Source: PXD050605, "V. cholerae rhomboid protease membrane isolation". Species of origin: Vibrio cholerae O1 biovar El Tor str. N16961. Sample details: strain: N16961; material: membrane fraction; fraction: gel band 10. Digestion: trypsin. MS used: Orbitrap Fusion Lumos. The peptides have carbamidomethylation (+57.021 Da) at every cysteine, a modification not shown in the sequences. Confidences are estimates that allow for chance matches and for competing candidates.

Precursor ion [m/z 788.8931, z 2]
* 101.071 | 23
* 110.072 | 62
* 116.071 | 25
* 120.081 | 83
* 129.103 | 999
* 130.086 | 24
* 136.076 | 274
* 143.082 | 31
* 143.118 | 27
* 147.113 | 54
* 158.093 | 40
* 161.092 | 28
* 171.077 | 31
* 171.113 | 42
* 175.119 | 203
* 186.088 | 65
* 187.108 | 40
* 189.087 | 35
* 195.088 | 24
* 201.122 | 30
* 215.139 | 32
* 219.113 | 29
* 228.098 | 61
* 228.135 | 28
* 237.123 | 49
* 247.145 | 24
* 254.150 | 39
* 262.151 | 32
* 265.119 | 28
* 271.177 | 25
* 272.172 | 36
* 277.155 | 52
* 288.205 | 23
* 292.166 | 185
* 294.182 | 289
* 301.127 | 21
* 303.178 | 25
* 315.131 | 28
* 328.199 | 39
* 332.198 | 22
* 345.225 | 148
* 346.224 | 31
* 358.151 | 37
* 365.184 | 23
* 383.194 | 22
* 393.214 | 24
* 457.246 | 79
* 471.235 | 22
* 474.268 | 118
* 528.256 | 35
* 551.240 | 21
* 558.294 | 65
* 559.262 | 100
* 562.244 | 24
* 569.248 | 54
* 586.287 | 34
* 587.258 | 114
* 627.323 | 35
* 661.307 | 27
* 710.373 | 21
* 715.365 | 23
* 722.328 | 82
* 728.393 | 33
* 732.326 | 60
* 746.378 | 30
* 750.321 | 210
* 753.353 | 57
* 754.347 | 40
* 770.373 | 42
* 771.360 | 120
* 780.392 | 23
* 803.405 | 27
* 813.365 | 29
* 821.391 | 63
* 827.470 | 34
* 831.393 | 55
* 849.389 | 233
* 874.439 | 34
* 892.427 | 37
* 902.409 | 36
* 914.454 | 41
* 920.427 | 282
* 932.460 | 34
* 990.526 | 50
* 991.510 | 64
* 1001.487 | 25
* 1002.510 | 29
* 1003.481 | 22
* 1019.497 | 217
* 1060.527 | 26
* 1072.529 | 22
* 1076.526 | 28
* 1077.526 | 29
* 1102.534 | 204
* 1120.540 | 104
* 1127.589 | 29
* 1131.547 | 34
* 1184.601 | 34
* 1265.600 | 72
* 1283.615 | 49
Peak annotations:
- 110.07: immonium H
- 120.08: immonium F
- 136.08: immonium Y
- 143.12: VA-CO internal
- 161.09: a2
- 171.08: b2-H2O
- 171.11: VA internal
- 189.09: b2
- 195.09: GH internal
- 201.12: VT internal
- 228.10: b3-H2O
- 237.12: TY-CO internal
- 265.12: TY internal
- 277.16: y2-NH3
- 292.17: YK internal
- 294.18: y2
- 301.13: HY internal
- 358.15: GHY internal
- 393.21: TYK internal
- 457.25: y3
- 471.24: HYVA internal
- 558.29: y4
- 559.26: a6
- 569.25: b6-H2O
- 587.26: b6
- 722.33: a7
- 728.39: y6
- 750.32: b7
- 821.39: a8
- 827.47: y7
- 849.39: b8
- 892.43: a9
- 902.41: b9-H2O
- 920.43: b9
- 990.53: y8
- 1001.49: b10-H2O
- 1019.50: b10
- 1102.53: b11-H2O
- 1120.54: b11
- 1127.59: y9
- 1184.60: y10
- 1265.60: b12-H2O
- 1283.62: b12
What it could be:
1. STGFGHYVAVTYKF (prob. 65%)
2. TSGFGHYVAVTYKF (prob. 25%)
Another sequence also explains some of the peaks.
Neutral mass: 1575.772 Da